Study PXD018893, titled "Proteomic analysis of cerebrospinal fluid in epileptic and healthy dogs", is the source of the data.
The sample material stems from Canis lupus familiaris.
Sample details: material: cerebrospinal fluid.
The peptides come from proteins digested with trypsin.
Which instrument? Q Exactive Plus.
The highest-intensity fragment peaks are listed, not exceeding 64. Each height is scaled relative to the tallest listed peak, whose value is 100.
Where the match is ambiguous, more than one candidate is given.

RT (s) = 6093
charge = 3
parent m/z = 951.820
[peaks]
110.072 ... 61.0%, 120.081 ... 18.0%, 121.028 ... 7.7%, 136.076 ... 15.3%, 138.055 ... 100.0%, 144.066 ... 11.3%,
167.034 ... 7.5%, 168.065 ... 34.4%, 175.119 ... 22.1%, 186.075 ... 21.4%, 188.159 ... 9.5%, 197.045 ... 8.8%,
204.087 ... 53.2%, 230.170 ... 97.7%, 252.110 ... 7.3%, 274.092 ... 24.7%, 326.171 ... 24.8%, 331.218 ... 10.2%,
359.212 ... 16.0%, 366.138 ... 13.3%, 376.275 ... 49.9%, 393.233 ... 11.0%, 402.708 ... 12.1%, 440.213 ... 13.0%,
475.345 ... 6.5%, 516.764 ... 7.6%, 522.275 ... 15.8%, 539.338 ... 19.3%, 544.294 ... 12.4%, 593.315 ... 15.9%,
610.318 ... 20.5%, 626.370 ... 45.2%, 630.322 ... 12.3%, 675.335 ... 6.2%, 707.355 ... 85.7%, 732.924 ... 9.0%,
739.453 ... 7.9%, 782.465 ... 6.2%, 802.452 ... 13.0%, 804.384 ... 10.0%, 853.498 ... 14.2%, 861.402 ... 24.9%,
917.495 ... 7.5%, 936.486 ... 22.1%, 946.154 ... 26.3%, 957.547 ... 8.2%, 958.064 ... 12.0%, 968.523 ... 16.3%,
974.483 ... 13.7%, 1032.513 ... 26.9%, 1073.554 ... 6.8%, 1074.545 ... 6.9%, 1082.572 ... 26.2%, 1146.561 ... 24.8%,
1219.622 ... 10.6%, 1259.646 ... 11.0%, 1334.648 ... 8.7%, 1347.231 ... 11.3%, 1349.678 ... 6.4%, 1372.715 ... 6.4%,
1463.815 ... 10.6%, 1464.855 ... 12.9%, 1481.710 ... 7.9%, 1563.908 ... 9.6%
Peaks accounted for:
y1 +K(+229.16) 376.275
y2 +Y 539.338
y3 +S 626.370
y4 +I 739.453
y5 +N 853.498
y6 +D 968.523
y7 +N 1082.572
y8 +H 1219.622
y8 2+ 610.318
y9 +D 1334.648
y10 +F 1481.710
b1 +(+229.16)-Y 393.233
b2 +E 522.275
b3 +A 593.315
b4 +N 707.355
b6 +PL 917.495
b7 +D 1032.513
b8 +N 1146.561
b9 +I 1259.646
b10 +I 1372.715
int(HN) 252.110
int(PLD) 326.171
int(NPLD) 440.213
H immonium 110.072
F immonium 120.081
Y immonium 136.076
whole tag 230.170
Candidate: (+229.16)-YEANPLDNIIFDHNDNISYK(+229.16)
Conf.: 99%
Theoretical neutral mass: 2852.4387 Da
Cleavages seen: 18 of 19
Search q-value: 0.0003
From protein: Complement factor H (CFH, A0A8C0S2A6)
Location: 757-776
Residues the ladder does not order: P5-L6